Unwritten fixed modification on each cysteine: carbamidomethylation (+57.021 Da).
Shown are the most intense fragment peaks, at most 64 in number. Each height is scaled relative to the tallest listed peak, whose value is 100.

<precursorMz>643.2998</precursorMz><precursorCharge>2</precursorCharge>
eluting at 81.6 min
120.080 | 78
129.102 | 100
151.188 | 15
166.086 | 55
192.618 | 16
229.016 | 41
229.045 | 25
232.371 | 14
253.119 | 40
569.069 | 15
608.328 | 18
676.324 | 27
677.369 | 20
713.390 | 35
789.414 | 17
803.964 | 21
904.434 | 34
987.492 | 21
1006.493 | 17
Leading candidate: KGFVEDLDESF
Match probability: 99%
Also possible: -
Molecular formula: C58H84N12O21
Calculated mass: 1284.5874 Da
Error: -1.8 ppm
Explained intensity: 41%
Bonds covered: 5 of 10
Protein match: Protein disulfide-isomerase TMX3 (TMX3, Q96JJ7)
Protein positions: 25-35
Organism: Homo sapiens
Residues the ladder does not order: K1-D6
Peaks accounted for: 120.080 (F immonium) | 166.086 (y1) | 253.119 (y2) | 676.324 (b6) | 789.414 (b7) | 904.434 (b8)

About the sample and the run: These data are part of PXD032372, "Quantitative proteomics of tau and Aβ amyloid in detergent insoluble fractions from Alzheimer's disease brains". The specimen is from Homo sapiens. Recorded for this sample: material: frontal cortex; clinical group: Alzheimer's disease. The protein sample was treated with Lys-N for digestion. Measured on Orbitrap Eclipse (HCD).